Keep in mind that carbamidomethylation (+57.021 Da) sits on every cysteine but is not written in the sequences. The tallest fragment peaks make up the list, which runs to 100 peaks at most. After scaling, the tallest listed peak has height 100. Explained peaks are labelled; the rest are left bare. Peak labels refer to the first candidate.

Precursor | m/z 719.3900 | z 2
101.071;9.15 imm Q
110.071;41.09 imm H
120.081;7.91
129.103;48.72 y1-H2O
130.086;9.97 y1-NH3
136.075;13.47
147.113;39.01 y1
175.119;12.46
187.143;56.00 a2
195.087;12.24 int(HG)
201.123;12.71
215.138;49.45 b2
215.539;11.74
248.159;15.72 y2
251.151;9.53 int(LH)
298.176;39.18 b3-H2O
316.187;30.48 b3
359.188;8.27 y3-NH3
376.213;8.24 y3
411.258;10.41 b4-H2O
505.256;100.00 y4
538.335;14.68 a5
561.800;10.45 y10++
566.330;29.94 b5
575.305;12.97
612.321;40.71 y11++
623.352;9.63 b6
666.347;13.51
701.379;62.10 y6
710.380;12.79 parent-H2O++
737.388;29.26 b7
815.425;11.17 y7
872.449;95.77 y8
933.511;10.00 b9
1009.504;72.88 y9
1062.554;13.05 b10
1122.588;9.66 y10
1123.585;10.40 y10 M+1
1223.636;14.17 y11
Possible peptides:
#1 TLTLHGNPVEQTK: very strong, 99%
Formula: C62H104N18O21; Theoretical neutral mass: 1436.7623 Da; Backbone bonds with an ion: 10 of 12; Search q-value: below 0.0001; Organism: Nasonia vitripennis; Observed mass: 1436.765 Da

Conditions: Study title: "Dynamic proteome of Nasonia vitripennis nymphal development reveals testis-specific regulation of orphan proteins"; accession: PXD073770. Taxonomy: Nasonia vitripennis. Enzymatic digestion was performed using trypsin. Acquisition instrument: Q Exactive HF.